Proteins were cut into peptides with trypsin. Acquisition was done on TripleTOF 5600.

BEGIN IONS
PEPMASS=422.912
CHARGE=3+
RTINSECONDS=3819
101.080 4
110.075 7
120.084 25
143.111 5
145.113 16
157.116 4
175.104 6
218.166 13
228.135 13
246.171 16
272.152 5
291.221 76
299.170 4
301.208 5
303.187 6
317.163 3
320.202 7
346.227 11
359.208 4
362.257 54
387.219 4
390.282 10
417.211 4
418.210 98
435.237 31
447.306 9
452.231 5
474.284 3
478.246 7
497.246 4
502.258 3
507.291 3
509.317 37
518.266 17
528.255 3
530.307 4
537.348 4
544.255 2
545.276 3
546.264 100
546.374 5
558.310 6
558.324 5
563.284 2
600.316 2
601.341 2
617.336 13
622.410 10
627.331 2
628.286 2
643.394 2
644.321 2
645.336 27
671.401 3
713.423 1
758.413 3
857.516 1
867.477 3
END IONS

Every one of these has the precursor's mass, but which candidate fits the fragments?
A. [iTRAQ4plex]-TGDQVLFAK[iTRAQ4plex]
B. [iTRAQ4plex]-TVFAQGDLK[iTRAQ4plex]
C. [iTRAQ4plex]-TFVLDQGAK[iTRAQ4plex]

Chosen: A ([iTRAQ4plex]-TGDQVLFAK[iTRAQ4plex]).

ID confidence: 99%
Peak identities:
* 120.08 = imm F
* 218.17 = a1
* 228.14 = internal-QV
* 291.22 = y1
* 303.19 = y4-NH3^2+
* 362.26 = y2
* 418.21 = b3
* 509.32 = y3
* 528.26 = b4-H2O
* 546.26 = b4
* 622.41 = y4
* 627.33 = b5-H2O
* 645.34 = b5
* 758.41 = b6